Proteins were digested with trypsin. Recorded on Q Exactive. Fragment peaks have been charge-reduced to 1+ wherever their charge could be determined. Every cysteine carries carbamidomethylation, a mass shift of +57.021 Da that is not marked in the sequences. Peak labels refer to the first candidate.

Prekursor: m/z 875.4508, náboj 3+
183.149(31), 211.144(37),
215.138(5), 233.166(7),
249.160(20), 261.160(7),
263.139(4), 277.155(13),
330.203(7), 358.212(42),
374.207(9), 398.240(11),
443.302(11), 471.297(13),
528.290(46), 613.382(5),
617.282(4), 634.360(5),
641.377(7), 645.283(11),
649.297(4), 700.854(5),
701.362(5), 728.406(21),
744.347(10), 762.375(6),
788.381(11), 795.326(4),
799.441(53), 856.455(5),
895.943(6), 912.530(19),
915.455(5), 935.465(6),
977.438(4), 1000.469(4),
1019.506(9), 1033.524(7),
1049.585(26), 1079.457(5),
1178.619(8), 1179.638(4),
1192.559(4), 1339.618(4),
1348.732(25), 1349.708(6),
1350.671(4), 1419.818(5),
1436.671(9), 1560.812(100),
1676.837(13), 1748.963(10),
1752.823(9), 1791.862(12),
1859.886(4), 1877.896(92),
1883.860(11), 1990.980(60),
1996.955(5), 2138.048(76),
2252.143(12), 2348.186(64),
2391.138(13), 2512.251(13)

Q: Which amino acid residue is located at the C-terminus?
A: Arginine [R].

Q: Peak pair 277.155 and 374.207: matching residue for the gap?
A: The separation is 97.052, consistent with proline (P) at residue mass 97.053.

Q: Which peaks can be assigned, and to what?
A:
y5: 528.290
y6 +L: 641.377
y7 +S: 728.406
y8 +A: 799.441
y9 +I: 912.530
y10 +H: 1049.585
y11 +E: 1178.619
y13 +GL: 1348.732
y15 +PD: 1560.812
y17^2+ +DD: 895.943
y18 +S: 1877.896
y19 +I: 1990.980
y20 +F: 2138.048
y22 +PL: 2348.186
b2 +IY: 277.155
b3 +P: 374.207
b5 +LF: 634.360
y18-H2O: 1859.886
a2: 249.160
int PL-CO: 183.149
int PL: 211.144
int LF-CO: 233.166
int LF: 261.160
int PLF: 358.212
int PLFI: 471.297
int PDGLEH: 649.297

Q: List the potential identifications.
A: IYPLFISDDPDGLEHIASLPGQAR, probability 99%

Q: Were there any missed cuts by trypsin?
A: None were missed.